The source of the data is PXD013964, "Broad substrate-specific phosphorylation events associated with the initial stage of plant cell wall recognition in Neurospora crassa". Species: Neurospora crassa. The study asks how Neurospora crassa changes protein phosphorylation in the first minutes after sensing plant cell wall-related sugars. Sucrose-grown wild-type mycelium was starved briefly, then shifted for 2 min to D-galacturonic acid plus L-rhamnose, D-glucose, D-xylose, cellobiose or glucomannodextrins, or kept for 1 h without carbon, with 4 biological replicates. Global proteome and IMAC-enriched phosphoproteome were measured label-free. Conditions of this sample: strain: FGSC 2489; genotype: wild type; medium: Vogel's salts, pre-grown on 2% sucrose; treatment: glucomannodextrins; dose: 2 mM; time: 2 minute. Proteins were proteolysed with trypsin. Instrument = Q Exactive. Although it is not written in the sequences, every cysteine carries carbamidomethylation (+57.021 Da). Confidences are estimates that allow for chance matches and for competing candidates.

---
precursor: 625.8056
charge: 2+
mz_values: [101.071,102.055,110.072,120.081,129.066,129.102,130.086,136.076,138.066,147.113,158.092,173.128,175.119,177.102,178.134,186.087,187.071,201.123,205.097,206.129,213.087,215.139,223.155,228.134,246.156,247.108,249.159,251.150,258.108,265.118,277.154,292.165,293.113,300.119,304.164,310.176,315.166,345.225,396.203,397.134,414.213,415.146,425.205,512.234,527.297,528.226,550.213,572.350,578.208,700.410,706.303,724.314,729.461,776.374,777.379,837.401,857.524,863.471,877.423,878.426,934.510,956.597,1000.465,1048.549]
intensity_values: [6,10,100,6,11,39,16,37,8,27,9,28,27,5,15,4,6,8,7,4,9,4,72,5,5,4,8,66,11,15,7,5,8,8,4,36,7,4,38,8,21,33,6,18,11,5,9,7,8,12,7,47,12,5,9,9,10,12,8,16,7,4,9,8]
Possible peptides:
1) HLYLPDSDYK, very strong
Molecular formula: C58H83N13O18 | Mass error: -1.0 ppm | Bonds covered: 7 of 9 | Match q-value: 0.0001 | Protein: Proteasome subunit beta (pcb-1, Q7S0Q9) | Residues: 216-225 | Observed mass: 1249.597 Da | Order not shown by the fragments: H1-L2, P5-D6
Assigned peaks: 147.113 y1; 310.176 y2; 425.205 y3; 512.234 y4; 724.314 y6; 837.401 y7; 1000.465 y8; 251.150 b2; 414.213 b3; 527.297 b4; 129.102 y1-H2O; 130.086 y1-NH3; 292.165 y2-H2O; 706.303 y6-H2O; 396.203 b3-H2O; 223.155 a2; 213.087 internal PD; 249.159 internal LY-CO; 277.154 internal LY; 300.119 internal PDS; 415.146 internal PDSD; 578.208 internal PDSDY; 110.072 Imm-H; 136.076 Imm-Y